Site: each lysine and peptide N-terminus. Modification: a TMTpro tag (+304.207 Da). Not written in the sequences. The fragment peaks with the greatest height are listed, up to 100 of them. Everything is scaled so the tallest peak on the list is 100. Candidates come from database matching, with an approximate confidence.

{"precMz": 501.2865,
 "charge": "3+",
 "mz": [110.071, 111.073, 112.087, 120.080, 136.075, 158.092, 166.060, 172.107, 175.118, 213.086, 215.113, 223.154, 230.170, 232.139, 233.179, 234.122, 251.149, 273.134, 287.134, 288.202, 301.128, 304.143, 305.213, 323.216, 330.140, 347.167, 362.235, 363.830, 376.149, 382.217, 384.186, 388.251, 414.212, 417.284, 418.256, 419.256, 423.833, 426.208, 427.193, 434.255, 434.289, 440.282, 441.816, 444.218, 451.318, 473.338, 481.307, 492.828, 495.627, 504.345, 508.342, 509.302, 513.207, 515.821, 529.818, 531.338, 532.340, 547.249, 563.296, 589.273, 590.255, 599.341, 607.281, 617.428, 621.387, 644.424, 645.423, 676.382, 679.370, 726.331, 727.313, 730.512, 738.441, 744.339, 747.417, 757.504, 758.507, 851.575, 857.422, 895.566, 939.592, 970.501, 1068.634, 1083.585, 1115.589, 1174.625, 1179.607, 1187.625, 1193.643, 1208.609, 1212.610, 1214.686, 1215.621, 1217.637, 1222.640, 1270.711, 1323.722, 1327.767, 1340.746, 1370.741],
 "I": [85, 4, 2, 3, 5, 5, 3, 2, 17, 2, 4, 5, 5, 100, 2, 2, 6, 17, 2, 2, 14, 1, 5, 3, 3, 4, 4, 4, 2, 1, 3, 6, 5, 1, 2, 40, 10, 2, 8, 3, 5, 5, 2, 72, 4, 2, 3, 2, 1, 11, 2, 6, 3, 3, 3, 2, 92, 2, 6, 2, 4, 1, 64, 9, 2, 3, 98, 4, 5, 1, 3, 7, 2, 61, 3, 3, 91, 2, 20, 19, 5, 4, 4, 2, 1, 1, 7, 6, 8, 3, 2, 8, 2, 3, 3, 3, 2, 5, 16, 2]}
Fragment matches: y1 +R 175.118; y2 +G 232.139; y3 +D 347.167; y4 +P 444.218; y5 +Y 607.281; y5++ 304.143; y6 +H 744.339; y7 +L 857.422; y8 +L 970.501; y9 +L 1083.585; b1 +N 419.256; b2 +L 532.340; b3 +L 645.423; b4 +L 758.507; b5 +H 895.566; b6++ +Y 529.818; b8 +PD 1270.711; y1-NH3 158.092; y2-NH3 215.113; y3-NH3 330.140; y4-H2O 426.208; y4-NH3 427.193; y5-H2O 589.273; y5-NH3 590.255; y6-H2O 726.331; y6-NH3 727.313; a2 504.345; a3 617.428; a4 730.512; int. PD 213.086; int. LH-CO 223.154; int. LH 251.149; int. HY-CO 273.134; int. HY 301.128; int. YPD 376.149; int. LHY 414.212; int. HYPD 513.207; Imm-H 110.071; Imm-R-NH3 112.087; Imm-Y 136.075; intact tag 305.213; Imm-H isotope 111.073
Candidates, best first:
1) NLLLHYPDGR, 99%
Formula: C62[13C]7H109N17[15N]2O18
Theoretical neutral mass: 1500.8374 Da
Precursor mass error: +0.2 ppm
Bond coverage: 9 of 9
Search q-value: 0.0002
Protein: Isoform 2 of Sarcalumenin (Srl, Q7TQ48-1)
Residues: 65-74
Species: Mus musculus
Stretches of unproven order: none

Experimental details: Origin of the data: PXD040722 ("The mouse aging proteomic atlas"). Source species: Mus musculus. Recorded for this sample: strain: C57BL/6J; genotype: wild type; mixed in run: ages 6, 15, 24 and 30 months. The digesting enzyme was trypsin. Acquired on Orbitrap Fusion Lumos.